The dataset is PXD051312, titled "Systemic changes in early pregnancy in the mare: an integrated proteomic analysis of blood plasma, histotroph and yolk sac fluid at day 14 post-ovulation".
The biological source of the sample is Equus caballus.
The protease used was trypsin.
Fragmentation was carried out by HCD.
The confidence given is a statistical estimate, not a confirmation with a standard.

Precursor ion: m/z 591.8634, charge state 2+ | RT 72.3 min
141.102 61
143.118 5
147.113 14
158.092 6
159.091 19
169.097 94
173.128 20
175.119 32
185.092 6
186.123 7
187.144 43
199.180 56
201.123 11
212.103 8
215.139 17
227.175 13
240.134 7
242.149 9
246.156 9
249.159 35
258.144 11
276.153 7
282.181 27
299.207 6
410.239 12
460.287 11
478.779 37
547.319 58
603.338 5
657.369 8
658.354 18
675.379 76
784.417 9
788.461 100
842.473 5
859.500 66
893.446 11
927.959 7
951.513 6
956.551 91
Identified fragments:
175.12	y1
246.16	y2
460.29	y4
547.32	y5
675.38	y6
788.46	y7
859.50	y8
956.55	y9
478.78	y9^2+
227.18	b2
158.09	y1-NH3
657.37	y6-H2O
658.35	y6-NH3
842.47	y8-NH3
199.18	a2
141.10	PA-CO internal
169.10	PA internal
187.14	TI-CO internal
215.14	TI internal
242.15	LQ internal
282.18	LPA internal
410.24	PALQ internal
Match: LLPALQSTIAR
Confidence: near certain, 99%
Modifications: none; Explained intensity: 81%; Stretches of unproven order: T8-I9